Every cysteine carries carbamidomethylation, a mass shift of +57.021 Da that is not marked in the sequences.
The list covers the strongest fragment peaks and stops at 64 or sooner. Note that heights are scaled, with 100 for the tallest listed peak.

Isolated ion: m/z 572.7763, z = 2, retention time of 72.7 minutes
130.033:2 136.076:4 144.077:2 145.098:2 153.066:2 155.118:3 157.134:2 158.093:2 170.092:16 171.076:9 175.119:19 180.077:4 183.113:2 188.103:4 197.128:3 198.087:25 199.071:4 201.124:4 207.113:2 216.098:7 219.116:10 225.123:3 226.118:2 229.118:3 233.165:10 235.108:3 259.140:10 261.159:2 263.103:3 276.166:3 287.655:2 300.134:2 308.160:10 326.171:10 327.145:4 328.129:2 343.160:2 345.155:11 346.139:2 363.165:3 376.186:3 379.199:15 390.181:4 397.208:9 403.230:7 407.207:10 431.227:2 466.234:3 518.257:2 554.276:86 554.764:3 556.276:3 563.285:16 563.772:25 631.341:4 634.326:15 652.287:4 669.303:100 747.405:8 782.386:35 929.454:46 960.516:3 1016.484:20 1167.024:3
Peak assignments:
  175.119 y1
  276.166 y2
  407.207 y3
  554.276 y4
  669.303 y5
  782.386 y6
  929.454 y7
  1016.484 y8
  216.098 b2
  363.165 b3
  158.093 y1-NH3
  259.140 y2-NH3
  390.181 y3-NH3
  198.087 b2-H2O
  199.071 b2-NH3
  345.155 b3-H2O
  346.139 b3-NH3
  188.103 a2
  563.772 precursor-H2O++
  201.124 int(ID-CO)
  207.113 int(SF-CO)
  229.118 int(ID)
  233.165 int(FI-CO)
  235.108 int(SF)
  261.159 int(FI)
  263.103 int(DF)
  376.186 int(FID)
Interpretation: QSFIDFMTR
Confidence: 0.99
Close rivals: none
Molecular formula: C51H77N13O15S | Error: -0.2 ppm | Bonds covered: 8 of 8 | Protein match: Alpha-actinin-2 (Actn2, Q9JI91) | Organism: Mus musculus | Neutral mass: 1143.538 Da | Peptide ends: one end was not made by the enzyme

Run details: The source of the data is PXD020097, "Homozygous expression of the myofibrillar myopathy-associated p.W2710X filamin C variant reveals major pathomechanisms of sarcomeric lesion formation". Organism of origin: Mus musculus. Digestion protease: trypsin. Run on Q Exactive.